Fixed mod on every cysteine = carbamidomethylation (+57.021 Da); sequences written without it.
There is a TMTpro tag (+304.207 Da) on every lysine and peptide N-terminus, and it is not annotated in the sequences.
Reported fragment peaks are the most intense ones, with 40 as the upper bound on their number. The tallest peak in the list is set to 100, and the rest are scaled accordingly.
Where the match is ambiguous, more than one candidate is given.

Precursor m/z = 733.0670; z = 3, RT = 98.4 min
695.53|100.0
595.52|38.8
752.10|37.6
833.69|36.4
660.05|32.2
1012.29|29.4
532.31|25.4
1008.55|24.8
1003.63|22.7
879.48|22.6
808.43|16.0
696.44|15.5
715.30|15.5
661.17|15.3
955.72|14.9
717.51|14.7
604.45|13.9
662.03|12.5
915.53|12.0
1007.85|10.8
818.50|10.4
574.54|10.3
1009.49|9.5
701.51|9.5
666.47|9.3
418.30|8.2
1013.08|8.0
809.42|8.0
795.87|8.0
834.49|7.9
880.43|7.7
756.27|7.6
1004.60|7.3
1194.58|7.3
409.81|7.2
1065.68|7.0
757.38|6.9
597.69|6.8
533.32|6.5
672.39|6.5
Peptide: SLVLTGQWEALYDEIR (firm)
Molecular formula: C94[13C]7H158N22[15N]2O30; Share of listed intensity explained: 75%; Bond coverage: 11 of 15; Protein match: Deoxyribose-phosphate aldolase (DERA, Q9Y315); Protein positions: 161-176; Organism: Homo sapiens
Explained peaks: 409.81 [b5^2+] | 532.31 [y4] | 533.32 [y4 iso1] | 595.52 [b8^2+] | 597.69 [y9^2+] | 604.45 [b3] | 660.05 [b9^2+] | 695.53 [b10^2+] | 717.51 [b4] | 752.10 [b11^2+] | 808.43 [y6] | 809.42 [y6 iso1] | 818.50 [b5] | 833.69 [b12^2+] | 879.48 [y7] | 880.43 [y7 iso1] | 955.72 [b14^2+] | 1003.63 [b7] | 1004.60 [b7 iso1] | 1008.55 [y8] | 1009.49 [y8 iso1] | 1012.29 [b15^2+] | 1194.58 [y9]

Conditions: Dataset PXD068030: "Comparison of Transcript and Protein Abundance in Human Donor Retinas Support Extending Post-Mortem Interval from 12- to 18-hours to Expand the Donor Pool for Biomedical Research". Organism of origin: Homo sapiens. Sample conditions: material: retina (macular punch inferior to fovea); mixed in multiplex: post-mortem interval 12 h and 18 h, 7 donors; fraction: high pH fraction 28% acetonitrile. Enzymatic digestion was performed using trypsin. Acquired on Orbitrap Eclipse with CID. Fragment masses are of low resolution, good to about 0.5 m/z.